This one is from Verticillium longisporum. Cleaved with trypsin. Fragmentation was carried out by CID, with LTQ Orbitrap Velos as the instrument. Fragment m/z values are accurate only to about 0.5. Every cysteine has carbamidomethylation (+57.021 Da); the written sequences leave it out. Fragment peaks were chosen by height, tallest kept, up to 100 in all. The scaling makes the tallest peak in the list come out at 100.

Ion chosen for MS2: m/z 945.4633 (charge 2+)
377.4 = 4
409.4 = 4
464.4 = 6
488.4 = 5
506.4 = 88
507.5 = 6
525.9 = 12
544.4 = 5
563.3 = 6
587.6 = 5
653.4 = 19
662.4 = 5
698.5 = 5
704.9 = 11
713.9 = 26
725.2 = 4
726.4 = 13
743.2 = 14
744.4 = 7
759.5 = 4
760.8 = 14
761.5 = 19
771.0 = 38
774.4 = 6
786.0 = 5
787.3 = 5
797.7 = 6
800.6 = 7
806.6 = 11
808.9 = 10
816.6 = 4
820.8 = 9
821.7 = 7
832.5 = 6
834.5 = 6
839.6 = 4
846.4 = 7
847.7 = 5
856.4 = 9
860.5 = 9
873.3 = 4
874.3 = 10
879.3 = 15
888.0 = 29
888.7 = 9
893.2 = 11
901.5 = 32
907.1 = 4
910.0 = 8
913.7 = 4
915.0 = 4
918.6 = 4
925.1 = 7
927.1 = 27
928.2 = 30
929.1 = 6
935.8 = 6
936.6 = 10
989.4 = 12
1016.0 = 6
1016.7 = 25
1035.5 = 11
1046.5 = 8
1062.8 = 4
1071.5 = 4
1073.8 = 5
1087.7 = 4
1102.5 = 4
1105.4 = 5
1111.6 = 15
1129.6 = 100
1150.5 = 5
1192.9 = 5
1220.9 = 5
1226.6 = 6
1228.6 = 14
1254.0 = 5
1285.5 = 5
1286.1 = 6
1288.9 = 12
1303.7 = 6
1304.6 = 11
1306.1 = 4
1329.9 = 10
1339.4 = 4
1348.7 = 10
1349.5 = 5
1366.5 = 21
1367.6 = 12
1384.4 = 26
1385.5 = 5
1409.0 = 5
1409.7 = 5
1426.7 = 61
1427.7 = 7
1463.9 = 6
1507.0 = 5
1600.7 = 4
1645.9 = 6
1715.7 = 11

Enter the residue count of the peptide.
Its length is 16 residues.

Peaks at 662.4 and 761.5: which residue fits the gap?
Subtraction gives 99.1, which matches the residue mass of valine (V) (99.1).

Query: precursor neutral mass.
1888.912 Da, where the mass equals 2 times (m/z − 1.00728).

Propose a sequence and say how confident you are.
#1 DYANPTVLDTFFPPHR [0.99]

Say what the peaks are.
{"409.4": "y3", "464.4": "b4", "488.4": "y4-H2O", "506.4": "y4", "507.5": "y4 iso1", "544.4": "b5-NH3", "653.4": "y5", "662.4": "b6", "713.9": "y12++", "743.2": "b7-H2O", "761.5": "b7", "771.0": "y13++", "800.6": "y6", "806.6": "y14++", "856.4": "b8-H2O", "874.3": "b8", "888.0": "y15++", "901.5": "y7", "936.6": "precursor-H2O++", "989.4": "b9", "1016.7": "y8", "1111.6": "y9-H2O", "1129.6": "y9", "1228.6": "y10", "1329.9": "y11", "1409.7": "y12-NH3", "1426.7": "y12", "1427.7": "y12 iso1", "1715.7": "b15"}

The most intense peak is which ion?
Assignment for m/z 1129.6: y9, i.e. the last 9 residues (LDTFFPPHR), charge 1+.

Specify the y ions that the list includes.
y3, y4, y5, y6, y7, y8, y9, y10, y11, y12, y13, y14 and y15.

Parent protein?
glucan endo-1,3-beta-D-glucosidase (BN1708_001925, A0A0G4KD97), residues 632 to 647 (shared; other genes: 5).